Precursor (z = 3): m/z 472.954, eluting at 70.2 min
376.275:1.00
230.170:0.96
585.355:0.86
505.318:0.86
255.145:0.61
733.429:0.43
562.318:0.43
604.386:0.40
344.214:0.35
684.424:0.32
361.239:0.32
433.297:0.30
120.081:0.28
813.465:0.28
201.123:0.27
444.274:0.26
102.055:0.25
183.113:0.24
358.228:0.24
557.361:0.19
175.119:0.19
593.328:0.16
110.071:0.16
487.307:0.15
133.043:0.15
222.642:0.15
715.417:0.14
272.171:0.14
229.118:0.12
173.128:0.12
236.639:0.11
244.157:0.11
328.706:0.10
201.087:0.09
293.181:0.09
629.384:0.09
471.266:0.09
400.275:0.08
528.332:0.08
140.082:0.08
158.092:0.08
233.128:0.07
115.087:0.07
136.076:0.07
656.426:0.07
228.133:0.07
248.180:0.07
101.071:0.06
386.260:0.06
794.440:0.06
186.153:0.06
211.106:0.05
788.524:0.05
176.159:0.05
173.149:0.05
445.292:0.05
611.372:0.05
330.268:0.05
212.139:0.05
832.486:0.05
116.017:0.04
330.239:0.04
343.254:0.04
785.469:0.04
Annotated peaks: y1+ 376.28 | y2+ 505.32 | y3+ 604.39 | y4+ 733.43 | b1+ 344.21 | b3+ 585.36 | b4+ 684.42 | b5+ 813.47 | y2-H2O+ 487.31 | y2-H2O++ 244.16 | y4-H2O+ 715.42 | a2+ 444.27 | a3+ 557.36 | a4+ 656.43 | a5+ 785.47 | internal VE-CO 201.12 | internal VE-H2O 211.11 | internal VE 229.12 | imm. Q 101.07 | imm. E 102.06 | tag ion 230.17
First choice: (+229.16)-NQLVEVEK(+229.16), probability 0.99
Modifications: a TMT 6/10/11-plex tag on the N-terminus and a TMT 6/10/11-plex tag on K8
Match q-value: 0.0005
Stretches of unproven order: Q2-L3

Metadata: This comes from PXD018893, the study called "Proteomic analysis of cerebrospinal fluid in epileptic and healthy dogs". Sample from Canis lupus familiaris. Cerebrospinal fluid proteomes of healthy dogs, dogs with idiopathic epilepsy with or without antiepileptic medication, and dogs with seizures due to structural brain abnormalities were compared. Individual samples were TMT-labelled and multiplexed with a pooled internal standard. Conditions of this sample: material: cerebrospinal fluid. Cleavage enzyme: trypsin. The experiment used Q Exactive Plus as its mass spectrometer.